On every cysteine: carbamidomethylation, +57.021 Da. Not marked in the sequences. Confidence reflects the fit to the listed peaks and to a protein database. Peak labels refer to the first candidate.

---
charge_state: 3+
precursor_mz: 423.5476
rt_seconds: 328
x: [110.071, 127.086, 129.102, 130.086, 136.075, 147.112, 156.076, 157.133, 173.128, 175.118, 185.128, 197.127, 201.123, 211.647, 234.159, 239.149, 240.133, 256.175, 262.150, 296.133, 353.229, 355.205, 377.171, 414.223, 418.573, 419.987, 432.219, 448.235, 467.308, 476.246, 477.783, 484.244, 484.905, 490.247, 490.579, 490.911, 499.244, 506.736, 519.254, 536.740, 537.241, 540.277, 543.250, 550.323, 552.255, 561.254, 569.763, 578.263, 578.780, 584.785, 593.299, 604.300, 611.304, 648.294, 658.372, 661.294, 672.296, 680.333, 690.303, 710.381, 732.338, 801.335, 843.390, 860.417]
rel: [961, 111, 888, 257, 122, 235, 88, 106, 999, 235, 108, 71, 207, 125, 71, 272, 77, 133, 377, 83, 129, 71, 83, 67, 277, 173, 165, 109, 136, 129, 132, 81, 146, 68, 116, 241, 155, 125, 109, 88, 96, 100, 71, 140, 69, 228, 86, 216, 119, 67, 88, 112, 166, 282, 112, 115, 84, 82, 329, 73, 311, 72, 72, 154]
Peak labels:
* 175.118 = y1 +R
* 262.150 = y2 +S
* 377.171 = y3 +D
* 476.246 = y4 +V
* 604.300 = y5 +Q
* 860.417 = y8 +QGA
* 499.244 = y9^2 +H
* 201.123 = b2 +IS
* 843.390 = y8-NH3
* 569.763 = y11-NH3^2
* 173.128 = a2
* 296.133 = internal SAH
* 110.071 = H immonium
Match: ISAHQGAQVDSR (confident, 99%)
Theoretical neutral mass: 1267.6269 Da
Precursor mass error: -4.7 ppm
Explained intensity: 32%
Cleavages seen: 8 of 11
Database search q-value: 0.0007
Source protein: Tight junction protein ZO-3 (TJP3, O95049)
Residues: 863-874
Observed mass: 1267.621 Da
Residues the ladder does not order: I1-S2, Q5-A7

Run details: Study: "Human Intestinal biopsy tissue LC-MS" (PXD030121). Species: Homo sapiens. Proteins were subjected to digestion with trypsin. Note that the data were acquired on Orbitrap Exploris 480 with HCD fragmentation.